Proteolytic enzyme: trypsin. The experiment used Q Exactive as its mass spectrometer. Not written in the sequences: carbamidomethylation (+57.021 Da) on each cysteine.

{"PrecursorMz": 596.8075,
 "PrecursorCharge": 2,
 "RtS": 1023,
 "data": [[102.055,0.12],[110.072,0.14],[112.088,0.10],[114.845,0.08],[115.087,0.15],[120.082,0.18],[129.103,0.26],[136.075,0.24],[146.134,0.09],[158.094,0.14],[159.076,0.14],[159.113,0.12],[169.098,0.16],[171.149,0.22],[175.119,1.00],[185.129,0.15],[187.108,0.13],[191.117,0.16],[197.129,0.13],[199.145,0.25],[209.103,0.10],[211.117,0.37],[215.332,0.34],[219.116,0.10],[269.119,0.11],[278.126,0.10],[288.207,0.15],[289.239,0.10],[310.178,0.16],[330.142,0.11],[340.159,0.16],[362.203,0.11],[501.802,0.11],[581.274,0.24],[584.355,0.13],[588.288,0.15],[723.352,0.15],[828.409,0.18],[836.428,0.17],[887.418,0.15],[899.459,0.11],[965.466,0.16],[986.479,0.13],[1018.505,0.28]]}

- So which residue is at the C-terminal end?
  Arginine (R)

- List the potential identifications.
  ARELAAAYGDR (prob. 0.99)

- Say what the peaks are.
  * 102.06 = Imm-E
* 112.09 = Imm-R-NH3
* 136.08 = Imm-Y
* 158.09 = y1-NH3
* 175.12 = y1
* 185.13 = int. LA
* 211.12 = b2-NH3
* 330.14 = y3-NH3
* 340.16 = b3-NH3
* 581.27 = y5
* 588.29 = p-NH3^2
* 723.35 = y7
* 836.43 = y8
* 965.47 = y9
* 1018.51 = b10

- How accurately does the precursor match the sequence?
  That is an error of +0.7 ppm, since the calculated m/z is 596.8071.

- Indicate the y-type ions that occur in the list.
  y1, y5, y7, y8 and y9.

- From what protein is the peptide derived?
  Fatty acid oxidation complex subunit alpha (fadJ, A0A045IX35), residues 701 to 711.

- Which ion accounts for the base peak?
  m/z 175.119 is y1: the last residue (R), charge 1+.